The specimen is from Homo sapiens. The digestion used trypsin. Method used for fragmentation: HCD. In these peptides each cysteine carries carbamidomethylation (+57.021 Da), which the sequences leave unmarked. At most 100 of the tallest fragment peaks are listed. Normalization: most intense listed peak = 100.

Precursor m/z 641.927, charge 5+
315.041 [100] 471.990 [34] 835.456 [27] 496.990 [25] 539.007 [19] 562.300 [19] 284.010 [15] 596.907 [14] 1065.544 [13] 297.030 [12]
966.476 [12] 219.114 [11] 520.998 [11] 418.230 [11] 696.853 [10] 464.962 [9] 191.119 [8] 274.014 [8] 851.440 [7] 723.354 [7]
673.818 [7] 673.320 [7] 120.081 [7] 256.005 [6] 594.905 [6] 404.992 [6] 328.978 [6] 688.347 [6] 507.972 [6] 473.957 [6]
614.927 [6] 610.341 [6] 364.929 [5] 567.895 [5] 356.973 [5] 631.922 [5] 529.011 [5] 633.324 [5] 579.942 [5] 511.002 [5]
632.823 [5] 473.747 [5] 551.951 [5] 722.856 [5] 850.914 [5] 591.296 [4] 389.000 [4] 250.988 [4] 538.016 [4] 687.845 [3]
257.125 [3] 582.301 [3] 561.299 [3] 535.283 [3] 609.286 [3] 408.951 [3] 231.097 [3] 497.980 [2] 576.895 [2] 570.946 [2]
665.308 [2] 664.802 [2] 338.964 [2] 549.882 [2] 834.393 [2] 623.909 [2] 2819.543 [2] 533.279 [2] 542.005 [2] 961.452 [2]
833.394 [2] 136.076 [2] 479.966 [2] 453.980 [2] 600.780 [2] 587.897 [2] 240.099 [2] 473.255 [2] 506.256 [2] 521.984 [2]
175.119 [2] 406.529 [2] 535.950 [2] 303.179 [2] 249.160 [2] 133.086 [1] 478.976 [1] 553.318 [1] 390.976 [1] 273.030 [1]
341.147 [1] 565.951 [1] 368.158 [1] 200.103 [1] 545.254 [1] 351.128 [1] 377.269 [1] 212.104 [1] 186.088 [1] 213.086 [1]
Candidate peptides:
1. LYQHYQQQQQVAGGALGATEAQPQGHLQR | 0.99
PTMs: none
Elemental formula: C138H213N45O44
Organism: Homo sapiens
Observed mass: 3204.599 Da
Order taken from the database: L1-Q6, A12-A15, G17-A18, E20-Q22, P23-Q24, H26-L27
Assigned peaks: {"Y immonium": 136.076, "y1": 175.119, "a2": 249.160, "y2": 303.179, "y7^2": 418.230, "y8-NH3^2": 473.747, "b8^2": 545.254, "y4": 553.318, "y10^2": 582.301, "b9-NH3^2": 600.780, "b9^2": 609.286, "y5": 610.341, "y11^2": 632.823, "y11^2+i": 633.324, "b10-NH3^2": 664.802, "b10-NH3^2+i": 665.308, "b10^2": 673.320, "b10^2+i": 673.818, "y13-H2O^2": 687.845, "y13-NH3^2": 688.347, "y13^2": 696.853, "b11^2": 722.856, "b11^2+i": 723.354, "b6": 833.394, "y7": 835.456, "b15^2": 850.914, "b7": 961.452}